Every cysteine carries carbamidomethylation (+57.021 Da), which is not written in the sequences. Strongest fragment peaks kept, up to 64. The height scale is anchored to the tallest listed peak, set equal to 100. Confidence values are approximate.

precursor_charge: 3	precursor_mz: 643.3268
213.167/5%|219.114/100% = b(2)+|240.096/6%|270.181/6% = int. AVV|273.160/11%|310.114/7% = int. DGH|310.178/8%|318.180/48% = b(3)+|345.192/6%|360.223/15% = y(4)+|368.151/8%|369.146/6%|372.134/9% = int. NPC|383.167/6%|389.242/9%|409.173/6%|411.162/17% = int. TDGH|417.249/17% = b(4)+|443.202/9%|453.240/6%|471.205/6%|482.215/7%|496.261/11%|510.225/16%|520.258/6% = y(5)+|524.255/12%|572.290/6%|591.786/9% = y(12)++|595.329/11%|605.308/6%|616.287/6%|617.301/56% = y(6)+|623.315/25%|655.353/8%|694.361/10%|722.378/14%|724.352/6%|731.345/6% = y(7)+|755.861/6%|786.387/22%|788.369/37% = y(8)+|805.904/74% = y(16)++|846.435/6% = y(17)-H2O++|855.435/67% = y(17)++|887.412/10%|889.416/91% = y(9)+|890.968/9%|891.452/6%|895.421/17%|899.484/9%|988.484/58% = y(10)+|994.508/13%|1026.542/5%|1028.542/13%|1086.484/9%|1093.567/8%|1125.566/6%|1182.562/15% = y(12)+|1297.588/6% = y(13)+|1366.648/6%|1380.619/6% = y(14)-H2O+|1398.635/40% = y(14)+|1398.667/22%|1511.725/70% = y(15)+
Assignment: FAVVITDGHVTGNPCGGVK - very strong
Modifications: only the fixed ones | Calculated monoisotopic mass: 1926.9622 Da | Cleavages seen: 13 of 18 | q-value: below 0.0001 | Measured neutral mass: 1926.959 Da | Residues the ladder does not order: F1-A2, G8-H9, G16-K19

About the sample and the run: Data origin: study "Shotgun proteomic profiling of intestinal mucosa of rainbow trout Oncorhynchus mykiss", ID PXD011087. Species: Oncorhynchus mykiss. Sample conditions: material: posterior intestinal mucosa; treatment: Yersinia ruckeri biotype 1 (CSF007-82) bath exposure; time: 3 days post exposure; extract: FASP tryptic digest. Peptides were produced with trypsin as the protease. Spectra were acquired on TripleTOF 5600.